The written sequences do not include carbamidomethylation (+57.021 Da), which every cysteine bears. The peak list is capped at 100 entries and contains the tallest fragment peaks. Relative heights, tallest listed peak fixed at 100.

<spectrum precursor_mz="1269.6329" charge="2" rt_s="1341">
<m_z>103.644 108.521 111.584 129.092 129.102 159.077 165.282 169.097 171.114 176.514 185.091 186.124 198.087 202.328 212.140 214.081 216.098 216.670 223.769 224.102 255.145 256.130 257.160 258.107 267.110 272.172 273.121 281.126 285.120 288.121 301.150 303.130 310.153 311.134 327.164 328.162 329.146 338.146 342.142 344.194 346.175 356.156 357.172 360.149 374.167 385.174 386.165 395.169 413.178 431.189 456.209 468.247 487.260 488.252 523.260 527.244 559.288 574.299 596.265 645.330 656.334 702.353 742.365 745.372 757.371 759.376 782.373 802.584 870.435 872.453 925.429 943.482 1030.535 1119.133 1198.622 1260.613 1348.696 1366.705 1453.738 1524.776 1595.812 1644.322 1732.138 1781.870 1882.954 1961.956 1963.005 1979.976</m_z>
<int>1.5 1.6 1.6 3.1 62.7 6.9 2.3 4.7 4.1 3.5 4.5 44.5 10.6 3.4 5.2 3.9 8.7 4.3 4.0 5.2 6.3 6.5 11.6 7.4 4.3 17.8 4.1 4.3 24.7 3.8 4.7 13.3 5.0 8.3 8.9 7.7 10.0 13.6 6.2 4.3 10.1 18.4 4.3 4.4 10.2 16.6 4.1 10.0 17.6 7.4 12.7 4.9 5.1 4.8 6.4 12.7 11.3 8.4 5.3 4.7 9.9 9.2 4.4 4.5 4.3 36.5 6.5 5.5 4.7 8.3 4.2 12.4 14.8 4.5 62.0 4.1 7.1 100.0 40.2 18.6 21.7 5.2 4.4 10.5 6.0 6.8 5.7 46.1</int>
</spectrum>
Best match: ASGSAGKPTGEAASPAPASAIGGASSQPR
Match confidence: very strong
Modifications: none
Theoretical neutral mass: 2537.2470 Da
Precursor mass error: +1.7 ppm
Share of listed intensity explained: 72%
Bond coverage: 21 of 28
Residues the ladder does not order: A1-S2, G10-E11, P15-A16, P17-A18, S19-A20, S26-Q27, P28-R29
Explained peaks: 159.08 (b2), 169.10 (int PA), 171.11 (int IG), 185.09 (int SP), 186.12 (int GK), 198.09 (b3-H2O), 216.10 (b3), 255.15 (y2-NH3), 256.13 (int PTG), 257.16 (int AGK), 258.11 (int GEA), 272.17 (y2), 273.12 (int GSAG), 285.12 (b4-H2O), 288.12 (int TGE), 303.13 (b4), 327.16 (int AASP), 329.15 (int GEAA), 344.19 (int SAGK), 356.16 (b5-H2O), 374.17 (b5), 385.17 (int PTGE), 413.18 (b6-H2O), 431.19 (b6), 456.21 (int PTGEA), 487.26 (y4), 527.24 (int PTGEAA), 559.29 (b7), 574.30 (y5), 645.33 (y6), 656.33 (b8), 702.35 (y7), 759.38 (y8), 872.45 (y9), 925.43 (b11-H2O), 1030.54 (y11), 1198.62 (y13), 1260.61 (precursor-H2O^2+), 1348.70 (y15-H2O), 1366.71 (y15), 1453.74 (y16), 1524.78 (y17), 1595.81 (y18), 1781.87 (y20), 1961.96 (y22-H2O), 1979.98 (y22)

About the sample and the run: Recorded for this sample: run type: standard. Ions fragmented via HCD. Material: synthetic peptides.